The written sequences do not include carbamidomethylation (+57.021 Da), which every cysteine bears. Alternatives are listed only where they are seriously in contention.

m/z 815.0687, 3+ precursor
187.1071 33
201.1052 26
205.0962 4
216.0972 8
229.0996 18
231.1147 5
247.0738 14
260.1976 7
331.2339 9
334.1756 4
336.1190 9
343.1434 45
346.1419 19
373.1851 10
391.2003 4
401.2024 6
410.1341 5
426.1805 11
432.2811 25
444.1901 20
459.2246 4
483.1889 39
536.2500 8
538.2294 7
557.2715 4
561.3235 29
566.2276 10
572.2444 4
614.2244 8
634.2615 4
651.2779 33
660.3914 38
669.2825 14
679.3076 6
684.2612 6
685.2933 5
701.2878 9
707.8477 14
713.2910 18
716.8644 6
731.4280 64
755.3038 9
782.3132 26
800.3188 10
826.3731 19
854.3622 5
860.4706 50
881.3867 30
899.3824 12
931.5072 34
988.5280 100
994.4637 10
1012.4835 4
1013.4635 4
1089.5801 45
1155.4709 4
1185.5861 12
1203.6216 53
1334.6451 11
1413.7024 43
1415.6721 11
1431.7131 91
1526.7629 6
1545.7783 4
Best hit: SVFGYDMVLPMNTGAEAVETAIK (confident)
Mods: none
Share of listed intensity explained: 85%
Protein's organism: Sordaria macrospora
Order not shown by the fragments: S1-V2, Y5-D6, V8-L9, I22-K23
Peak labels:
ion	m/z
b2	187.1071
internal PM-CO	201.1052
internal FG	205.0962
internal NT	216.0972
internal PM	229.0996
internal MV	231.1147
internal DM	247.0738
y2	260.1976
y3	331.2339
b3	334.1756
internal GYD	336.1190
internal PMN	343.1434
internal DMV	346.1419
b4-H2O	373.1851
b4	391.2003
internal AVET	401.2024
internal YDM	410.1341
y4	432.2811
internal PMNT	444.1901
internal DMVL	459.2246
internal FGYD	483.1889
b5-H2O	536.2500
y5	561.3235
internal PMNTGA	572.2444
b6-H2O	651.2779
y6	660.3914
b6	669.2825
y14-NH3++	707.8477
y7	731.4280
b7-H2O	782.3132
b7	800.3188
y8	860.4706
b8-H2O	881.3867
y9	931.5072
y10	988.5280
b9-H2O	994.4637
b9	1012.4835
y11	1089.5801
y12	1203.6216
y13	1334.6451
y14-H2O	1413.7024
y14	1431.7131

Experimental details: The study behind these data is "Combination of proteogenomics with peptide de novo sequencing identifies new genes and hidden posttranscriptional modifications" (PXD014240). Species: Sordaria macrospora. Recorded for this sample: strain: R19027 (wild type); genotype: wild type; genome: PRJNA391581; material: mycelium; time: 7 days; medium: BMM liquid medium; method: trypsin digestion, pH 8. The protein sample was treated with trypsin for digestion.